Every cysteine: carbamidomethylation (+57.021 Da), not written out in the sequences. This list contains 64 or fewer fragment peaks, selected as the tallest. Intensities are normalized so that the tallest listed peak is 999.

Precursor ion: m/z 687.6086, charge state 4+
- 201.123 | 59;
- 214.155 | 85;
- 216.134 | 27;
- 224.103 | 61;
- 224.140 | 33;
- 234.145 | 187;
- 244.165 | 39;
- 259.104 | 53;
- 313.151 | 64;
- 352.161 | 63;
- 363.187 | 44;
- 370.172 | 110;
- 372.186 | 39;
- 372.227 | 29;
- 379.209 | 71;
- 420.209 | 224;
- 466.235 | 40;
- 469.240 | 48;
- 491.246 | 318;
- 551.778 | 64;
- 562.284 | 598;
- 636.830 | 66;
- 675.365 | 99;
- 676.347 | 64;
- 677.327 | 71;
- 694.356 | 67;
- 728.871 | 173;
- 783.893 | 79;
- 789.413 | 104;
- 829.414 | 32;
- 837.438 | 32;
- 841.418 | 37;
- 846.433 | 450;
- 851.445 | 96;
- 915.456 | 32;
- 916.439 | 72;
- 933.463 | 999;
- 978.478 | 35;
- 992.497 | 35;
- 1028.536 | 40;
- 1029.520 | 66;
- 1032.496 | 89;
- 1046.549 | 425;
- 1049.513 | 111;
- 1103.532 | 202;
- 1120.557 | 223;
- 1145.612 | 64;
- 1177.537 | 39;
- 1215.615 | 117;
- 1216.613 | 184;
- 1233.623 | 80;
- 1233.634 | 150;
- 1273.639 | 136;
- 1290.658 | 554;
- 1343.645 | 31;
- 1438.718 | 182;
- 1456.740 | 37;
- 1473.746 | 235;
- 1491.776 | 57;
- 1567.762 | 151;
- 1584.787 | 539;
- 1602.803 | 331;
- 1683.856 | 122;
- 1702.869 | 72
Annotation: y2 at 234.15 | y3 at 363.19 | y4 at 420.21 | y5 at 491.25 | y6 at 562.28 | y7 at 675.37 | y8 at 789.41 | y9 at 846.43 | y10 at 933.46 | y11 at 1046.55 | y12 at 1145.61 | b3 at 379.21 | b4 at 466.24 | b6 at 694.36 | b7 at 841.42 | b8 at 978.48 | b9 at 1049.51 | b10 at 1120.56 | b11 at 1233.63 | b12 at 1290.66 | b15 at 1602.80 | b16++ at 851.45 | y2-H2O at 216.13 | y9-NH3 at 829.41 | y10-H2O at 915.46 | y10-NH3 at 916.44 | y11-H2O at 1028.54 | y11-NH3 at 1029.52 | b2-H2O at 224.14 | b6-H2O at 676.35 | b6-NH3 at 677.33 | b9-NH3 at 1032.50 | b10-NH3 at 1103.53 | b10-H2O++ at 551.78 | b11-H2O at 1215.62 | b11-NH3 at 1216.61 | b12-NH3 at 1273.64 | b12-H2O++ at 636.83 | b14-H2O at 1456.74 | b14-H2O++ at 728.87 | b15-H2O at 1584.79 | b16-H2O at 1683.86 | a2 at 214.16 | internal SI at 201.12 | internal SGN at 259.10 | internal PSQ at 313.15 | internal GPSQ at 370.17 | internal LSGN at 372.19
Leading candidate: QIHSIDFHAAIGPSQVLSGNIAAGESK
Posterior probability: 99%
Modified residues: none
Formula: C120H191N35O39
Calculated monoisotopic mass: 2746.4038 Da
Error: +0.5 ppm
Bond coverage: 20 of 26
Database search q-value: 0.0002
Protein: Copper-containing nitrite reductase (nirK, A0A060HKX3)
Order not fixed by the main ion series: Q1-H3, I5-D6, P13-Q15, S26-K27

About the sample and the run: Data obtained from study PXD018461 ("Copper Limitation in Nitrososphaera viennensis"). The sample was taken from Nitrososphaera viennensis EN76. Sample details: strain: EN76; material: cells; treatment: copper limitation (TETA chelator); time: 13 days; extract: TRIzol protein extract. Protein digestion was performed with trypsin. The instrument was Q Exactive Plus. Multiply charged fragments may be listed at their singly charged m/z, since the data were charge-deconvoluted.